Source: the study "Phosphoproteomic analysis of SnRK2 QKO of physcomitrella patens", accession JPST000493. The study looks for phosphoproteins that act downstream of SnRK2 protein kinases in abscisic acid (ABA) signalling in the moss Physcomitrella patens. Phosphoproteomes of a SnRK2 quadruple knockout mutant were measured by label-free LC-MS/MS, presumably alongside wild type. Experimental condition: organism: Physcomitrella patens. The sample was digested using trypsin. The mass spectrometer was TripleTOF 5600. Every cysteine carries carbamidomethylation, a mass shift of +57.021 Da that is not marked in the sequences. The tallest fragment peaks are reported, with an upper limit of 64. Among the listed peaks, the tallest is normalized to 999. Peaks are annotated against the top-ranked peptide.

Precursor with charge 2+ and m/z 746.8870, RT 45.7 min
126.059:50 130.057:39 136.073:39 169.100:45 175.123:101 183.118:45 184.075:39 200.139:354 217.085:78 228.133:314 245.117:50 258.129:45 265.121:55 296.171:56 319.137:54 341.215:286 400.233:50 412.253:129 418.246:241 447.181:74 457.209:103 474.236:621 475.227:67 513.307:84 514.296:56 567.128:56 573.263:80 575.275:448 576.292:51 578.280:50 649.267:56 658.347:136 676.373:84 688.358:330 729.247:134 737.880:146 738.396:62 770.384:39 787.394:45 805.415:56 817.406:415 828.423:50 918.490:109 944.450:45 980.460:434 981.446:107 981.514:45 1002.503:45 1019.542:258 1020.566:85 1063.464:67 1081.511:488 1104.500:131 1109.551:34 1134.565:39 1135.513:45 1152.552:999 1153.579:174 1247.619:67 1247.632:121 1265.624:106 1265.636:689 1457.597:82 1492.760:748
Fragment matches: y4 at 474.236, y5 at 575.275, y6 at 688.358, y7 at 817.406, y8 at 980.460, y9 at 1081.511, y10 at 1152.552, y11 at 1265.636, b2 at 228.133, b3 at 341.215, b4 at 412.253, b5 at 513.307, b6 at 676.373, b7 at 805.415, b8 at 918.490, b9 at 1019.542, y4-NH3 at 457.209, y10-H2O at 1134.565, y10-NH3 at 1135.513, y11-H2O at 1247.632, b6-H2O at 658.347, b7-H2O at 787.394, b9-NH3 at 1002.503, a2 at 200.139, precursor-H2O 2+ at 737.880, precursor at 1492.760
Best candidate: NIIATYELTPSDR 0.99
Modifications: none
Calculated mass: 1491.7569 Da
Mass error: +1.7 ppm
Cleavages seen: 8 of 12
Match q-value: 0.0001
Precursor neutral mass: 1491.759 Da
Order not shown by the fragments: N1-I2, P10-R13